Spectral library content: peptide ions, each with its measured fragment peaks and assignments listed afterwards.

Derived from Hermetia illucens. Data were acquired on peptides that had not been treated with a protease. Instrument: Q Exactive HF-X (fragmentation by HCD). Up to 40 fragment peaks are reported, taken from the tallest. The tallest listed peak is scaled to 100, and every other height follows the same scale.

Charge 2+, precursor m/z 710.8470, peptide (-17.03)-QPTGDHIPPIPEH
110.072/30 <immonium H>
129.102/2
136.076/2
156.077/100 <y1>
156.089/2
199.107/3 <internal PT>
223.155/3 <internal HI-CO>
227.103/4 <internal PE>
249.097/2
251.150/3 <internal HI>
267.109/6 <y2-H2O>
285.119/8 <y2>
295.103/4
304.909/3
308.197/4 <internal IPP>
346.150/4
364.162/6 <y3-H2O>
382.172/69 <y3>
415.196/5 <b8 2+>
482.191/2 <b5>
506.300/3
534.293/10 <internal PPIPE>
552.303/5
591.253/18 <a6>
592.239/2
601.236/3 <b6-H2O>
619.131/3
619.248/71 <b6>
671.349/1 <y6-H2O>
685.715/2
686.325/3
689.362/43 <y6>
704.337/31 <a7>
714.319/4 <b7-H2O>
732.332/63 <b7>
829.385/4 <b8>
1011.516/4
1039.525/14 <b10>
1265.614/3 <b12>
1266.599/3
Confidence in the match: 0.99

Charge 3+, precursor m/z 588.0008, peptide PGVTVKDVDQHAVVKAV
127.087/8 <a2>
129.103/100
136.076/8
143.118/11
155.082/61 <b2>
173.129/10 <internal VT-CO>
183.149/8
189.124/27 <y2>
201.124/8 <internal VT>
217.621/15
226.155/11 <a3>
228.171/16 <internal VK>
254.150/28 <b3>
300.193/10 <y3-NH3>
301.196/13
317.219/22 <y3>
337.190/17 <b4-H2O>
355.200/12 <b4>
362.228/7 <y7 2+>
409.294/17
416.288/8 <y4>
417.251/7
417.748/8 <y8-NH3 2+>
436.257/11 <b5-H2O>
454.267/8 <b5>
469.323/27
529.357/7
548.976/9
574.809/11
586.390/8 <y6>
610.327/10
624.324/41 <b12 2+>
654.869/7 <y12 2+>
673.857/25 <b13 2+>
723.384/8
723.892/9
893.454/9
911.483/15 <b9>
992.515/8
1039.545/7 <b10>
Confidence in the match: 0.99

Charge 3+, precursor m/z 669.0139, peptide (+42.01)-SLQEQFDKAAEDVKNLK
143.082/21 <internal AA>
147.112/29 <y1>
169.097/19
173.128/22
183.150/26
187.108/18
197.128/26
217.154/70
225.124/100 <b2-H2O>
226.122/23
240.098/27 <internal QE-H2O>
240.134/22
242.150/69 <internal LQ>
243.133/37 <b2>
258.109/33 <internal QE>
359.030/24
369.141/19
371.193/29 <b3>
374.239/41 <y3>
449.238/19
502.336/31 <y4>
558.324/20 <y10 2+>
582.299/20
582.636/25
601.406/39 <y5>
689.377/31 <y12 2+>
716.435/31 <y6>
744.391/20 <y13-H2O 2+>
744.892/47 <y13-NH3 2+>
753.393/19 <y13 2+>
800.398/19
808.914/35 <y14-H2O 2+>
817.929/72 <y14 2+>
845.468/33 <y7>
864.440/19
864.927/18
873.442/66 <y15-NH3 2+>
881.949/27 <y15 2+>
916.510/57 <y8>
987.552/41 <y9>
Confidence in the match: 0.99